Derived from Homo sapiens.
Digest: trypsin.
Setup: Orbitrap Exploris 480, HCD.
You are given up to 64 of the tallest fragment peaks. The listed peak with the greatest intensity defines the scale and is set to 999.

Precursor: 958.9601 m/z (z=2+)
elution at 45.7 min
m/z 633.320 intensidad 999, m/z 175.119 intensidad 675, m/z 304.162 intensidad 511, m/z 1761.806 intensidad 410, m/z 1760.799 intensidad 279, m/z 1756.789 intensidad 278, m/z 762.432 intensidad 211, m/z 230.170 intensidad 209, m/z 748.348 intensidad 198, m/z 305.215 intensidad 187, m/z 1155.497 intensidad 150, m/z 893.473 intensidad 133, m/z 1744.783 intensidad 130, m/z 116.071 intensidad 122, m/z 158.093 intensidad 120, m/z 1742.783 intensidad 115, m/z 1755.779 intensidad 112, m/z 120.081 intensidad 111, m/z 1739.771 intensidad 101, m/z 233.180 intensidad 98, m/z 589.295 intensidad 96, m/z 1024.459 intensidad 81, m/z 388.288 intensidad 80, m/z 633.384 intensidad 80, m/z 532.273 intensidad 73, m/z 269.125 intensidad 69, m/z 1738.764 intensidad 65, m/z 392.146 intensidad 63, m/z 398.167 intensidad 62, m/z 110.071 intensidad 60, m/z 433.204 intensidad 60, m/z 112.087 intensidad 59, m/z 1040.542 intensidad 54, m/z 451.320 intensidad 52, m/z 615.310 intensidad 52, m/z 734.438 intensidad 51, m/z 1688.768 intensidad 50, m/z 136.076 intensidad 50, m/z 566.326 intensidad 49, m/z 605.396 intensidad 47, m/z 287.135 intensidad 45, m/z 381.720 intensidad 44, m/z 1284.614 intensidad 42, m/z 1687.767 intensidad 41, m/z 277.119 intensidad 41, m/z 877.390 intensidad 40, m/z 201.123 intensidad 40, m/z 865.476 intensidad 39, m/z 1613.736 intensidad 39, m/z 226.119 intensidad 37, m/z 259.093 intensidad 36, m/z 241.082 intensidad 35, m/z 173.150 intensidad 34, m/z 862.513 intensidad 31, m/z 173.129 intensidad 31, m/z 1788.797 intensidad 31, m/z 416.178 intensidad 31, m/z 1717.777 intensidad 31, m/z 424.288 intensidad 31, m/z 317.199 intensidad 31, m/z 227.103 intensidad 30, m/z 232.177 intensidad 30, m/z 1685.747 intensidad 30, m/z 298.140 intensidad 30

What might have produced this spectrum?
(+42.01)-ASK(+304.21)EMFEDTVEER - 99%

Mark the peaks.
- y1 +R, 175.119
- y2 +E, 304.162
- y3 +E, 433.204
- y4 +V, 532.273
- y5 +T, 633.320
- y6 +D, 748.348
- y7 +E, 877.390
- y8 +F, 1024.459
- y9 +M, 1155.497
- b3 +(+42.01)-ASK(+304.21), 633.384
- b4 +E, 762.432
- b5 +M, 893.473
- b6 +F, 1040.542
- b8 +ED, 1284.614
- y1-NH3, 158.093
- y2-NH3, 287.135
- y3-NH3, 416.178
- y5-H2O, 615.310
- a3, 605.396
- a4, 734.438
- a5, 865.476
- internal-TV-CO, 173.129
- internal-TV, 201.123
- internal-EE-H2O, 241.082
- internal-EE, 259.093
- internal-FE, 277.119
- internal-FED, 392.146
- imm(R-NH3), 112.087
- imm(F), 120.081
- intact tag, 305.215

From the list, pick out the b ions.
b3, b4, b5, b6 and b8.

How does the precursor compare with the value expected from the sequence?
The calculated value is m/z 958.9652, and the resulting error is -5.3 ppm.

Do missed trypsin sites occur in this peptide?
The number of missed sites is 1: after K3.